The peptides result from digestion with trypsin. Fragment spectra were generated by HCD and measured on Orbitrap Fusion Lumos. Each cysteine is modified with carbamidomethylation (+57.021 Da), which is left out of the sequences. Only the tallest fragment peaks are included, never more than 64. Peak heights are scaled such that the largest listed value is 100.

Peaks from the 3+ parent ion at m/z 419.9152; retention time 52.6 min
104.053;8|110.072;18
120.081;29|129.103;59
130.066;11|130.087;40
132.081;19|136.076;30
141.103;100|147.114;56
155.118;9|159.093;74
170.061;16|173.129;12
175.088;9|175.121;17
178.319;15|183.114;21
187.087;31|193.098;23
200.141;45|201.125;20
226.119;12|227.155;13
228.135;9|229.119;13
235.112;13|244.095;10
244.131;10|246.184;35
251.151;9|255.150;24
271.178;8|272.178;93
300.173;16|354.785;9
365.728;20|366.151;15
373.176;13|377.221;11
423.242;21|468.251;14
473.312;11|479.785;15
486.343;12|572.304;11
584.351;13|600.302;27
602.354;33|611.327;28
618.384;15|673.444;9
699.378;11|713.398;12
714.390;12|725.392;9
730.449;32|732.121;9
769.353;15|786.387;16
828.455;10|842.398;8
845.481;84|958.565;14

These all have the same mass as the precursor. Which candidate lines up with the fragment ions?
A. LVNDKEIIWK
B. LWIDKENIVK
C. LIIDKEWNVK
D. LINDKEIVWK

Which one? B, LWIDKENIVK. b and y ions matched in the spectrum: 2 for A, 11 for B, 2 for C and 2 for D.

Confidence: 0.99
Peak identities: 272.178 [a2], 845.481 [y7], 159.093 [W immonium], 129.103 [y1-18], 147.114 [y1], 130.087 [y1-17], 246.184 [y2], 602.354 [y5], 730.449 [y6], 423.242 [y7^2], 365.728 [y6^2], 300.173 [b2], 479.785 [y8^2], 958.565 [y8], 373.176 [int. DKE], 584.351 [y5-18], 473.312 [y4], 828.455 [y7-17]